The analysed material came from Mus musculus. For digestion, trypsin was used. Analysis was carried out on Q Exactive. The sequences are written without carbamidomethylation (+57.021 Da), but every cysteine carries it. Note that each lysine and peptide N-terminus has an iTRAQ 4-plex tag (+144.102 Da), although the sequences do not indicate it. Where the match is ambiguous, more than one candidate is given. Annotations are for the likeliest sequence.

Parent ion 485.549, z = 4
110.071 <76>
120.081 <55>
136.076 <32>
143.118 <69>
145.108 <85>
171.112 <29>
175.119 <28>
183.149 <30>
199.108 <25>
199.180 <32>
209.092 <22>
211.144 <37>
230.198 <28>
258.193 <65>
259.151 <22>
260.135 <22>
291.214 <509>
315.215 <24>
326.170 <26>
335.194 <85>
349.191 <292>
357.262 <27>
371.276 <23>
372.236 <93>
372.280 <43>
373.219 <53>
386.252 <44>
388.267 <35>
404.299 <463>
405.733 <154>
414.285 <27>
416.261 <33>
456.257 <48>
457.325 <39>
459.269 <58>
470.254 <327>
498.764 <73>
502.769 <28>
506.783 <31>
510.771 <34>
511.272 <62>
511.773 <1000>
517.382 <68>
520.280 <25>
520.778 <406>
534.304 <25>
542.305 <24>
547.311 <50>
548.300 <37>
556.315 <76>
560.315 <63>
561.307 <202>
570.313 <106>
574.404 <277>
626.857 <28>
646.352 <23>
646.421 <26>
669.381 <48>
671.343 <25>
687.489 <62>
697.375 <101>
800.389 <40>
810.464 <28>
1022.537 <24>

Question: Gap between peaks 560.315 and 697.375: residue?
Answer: Gap: 137.060 | Match: histidine (H) | Residue mass: 137.059

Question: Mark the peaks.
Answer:
110.07 → Imm-H
143.12 → int(LG-CO)
145.11 → cleaved tag
171.11 → int(LG)
291.21 → y1
349.19 → b6^2
388.27 → a3
404.30 → y2
405.73 → b7^2
416.26 → b3
470.25 → b8^2
511.77 → b9-H2O^2
517.38 → y3
520.78 → b9^2
542.31 → b5-H2O
560.32 → b5
561.31 → b10-H2O^2
570.31 → b10^2
574.40 → y4
626.86 → b11^2
669.38 → a6
687.49 → y5
697.38 → b6
810.46 → b7
1022.54 → b9-H2O

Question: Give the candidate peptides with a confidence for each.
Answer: SALSGHLETVILGLLK, 0.99

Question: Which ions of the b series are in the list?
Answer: b3, b5, b6, b7, b8, b9, b10 and b11.

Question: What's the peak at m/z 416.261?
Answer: You are looking at b3 at m/z 416.261, which corresponds to the first 3 residues (SAL), charge 1+.